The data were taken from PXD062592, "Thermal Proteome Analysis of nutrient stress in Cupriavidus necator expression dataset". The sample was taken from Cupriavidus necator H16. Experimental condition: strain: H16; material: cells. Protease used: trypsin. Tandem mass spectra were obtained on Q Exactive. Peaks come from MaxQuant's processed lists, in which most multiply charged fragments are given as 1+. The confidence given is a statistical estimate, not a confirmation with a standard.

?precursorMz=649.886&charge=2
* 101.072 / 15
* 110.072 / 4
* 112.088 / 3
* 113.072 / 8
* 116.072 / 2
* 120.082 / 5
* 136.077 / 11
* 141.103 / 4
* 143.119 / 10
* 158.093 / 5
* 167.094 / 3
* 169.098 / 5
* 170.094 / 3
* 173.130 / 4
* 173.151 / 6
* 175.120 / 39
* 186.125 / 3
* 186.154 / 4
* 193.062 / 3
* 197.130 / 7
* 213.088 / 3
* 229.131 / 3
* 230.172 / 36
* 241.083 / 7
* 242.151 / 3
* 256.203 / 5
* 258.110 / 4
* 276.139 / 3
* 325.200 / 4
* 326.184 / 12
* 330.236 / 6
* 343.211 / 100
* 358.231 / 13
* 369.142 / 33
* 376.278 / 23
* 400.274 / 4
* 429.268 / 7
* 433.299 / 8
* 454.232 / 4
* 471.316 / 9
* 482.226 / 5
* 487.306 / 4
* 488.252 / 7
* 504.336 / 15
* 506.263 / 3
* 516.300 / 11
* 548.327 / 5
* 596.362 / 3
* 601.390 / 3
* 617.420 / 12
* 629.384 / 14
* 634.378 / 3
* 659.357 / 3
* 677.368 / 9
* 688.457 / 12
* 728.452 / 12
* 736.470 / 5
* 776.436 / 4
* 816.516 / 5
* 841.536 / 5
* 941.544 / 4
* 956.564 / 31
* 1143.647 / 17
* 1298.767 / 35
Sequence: [TMT6plex]-QASLVLDPAR
Confidence in the match: very strong, 99%
Lower-ranked matches: nothing close
Mods: a TMT 6/10/11-plex tag on the N-terminus; Calculated mass: 1297.7557 Da; Bond coverage: 8 of 9; Protein match: Tyrosine--tRNA ligase (tyrS, Q0KED1); Organism: Cupriavidus necator; Residues whose order the peaks leave open: P8-A9
Fragment matches:
* 101.072 / 15 "Q immonium"
* 110.072 / 4 "?"
* 112.088 / 3 "R-NH3 immonium"
* 113.072 / 8 "?"
* 116.072 / 2 "?"
* 120.082 / 5 "?"
* 136.077 / 11 "?"
* 141.103 / 4 "?"
* 143.119 / 10 "?"
* 158.093 / 5 "y1-NH3"
* 167.094 / 3 "?"
* 169.098 / 5 "?"
* 170.094 / 3 "?"
* 173.130 / 4 "?"
* 173.151 / 6 "?"
* 175.120 / 39 "y1"
* 186.125 / 3 "?"
* 186.154 / 4 "?"
* 193.062 / 3 "?"
* 197.130 / 7 "?"
* 213.088 / 3 "?"
* 229.131 / 3 "y2-NH3"
* 230.172 / 36 "tag ion"
* 241.083 / 7 "?"
* 242.151 / 3 "?"
* 256.203 / 5 "?"
* 258.110 / 4 "?"
* 276.139 / 3 "?"
* 325.200 / 4 "y3-H2O"
* 326.184 / 12 "y3-NH3"
* 330.236 / 6 "a1"
* 343.211 / 100 "y3"
* 358.231 / 13 "b1"
* 369.142 / 33 "?"
* 376.278 / 23 "?"
* 400.274 / 4 "?"
* 429.268 / 7 "b2"
* 433.299 / 8 "?"
* 454.232 / 4 "?"
* 471.316 / 9 "?"
* 482.226 / 5 "?"
* 487.306 / 4 "?"
* 488.252 / 7 "?"
* 504.336 / 15 "?"
* 506.263 / 3 "?"
* 516.300 / 11 "b3"
* 548.327 / 5 "?"
* 596.362 / 3 "?"
* 601.390 / 3 "a4"
* 617.420 / 12 "?"
* 629.384 / 14 "b4"
* 634.378 / 3 "?"
* 659.357 / 3 "?"
* 677.368 / 9 "?"
* 688.457 / 12 "?"
* 728.452 / 12 "b5"
* 736.470 / 5 "?"
* 776.436 / 4 "?"
* 816.516 / 5 "?"
* 841.536 / 5 "b6"
* 941.544 / 4 "y9"
* 956.564 / 31 "b7"
* 1143.647 / 17 "?"
* 1298.767 / 35 "p"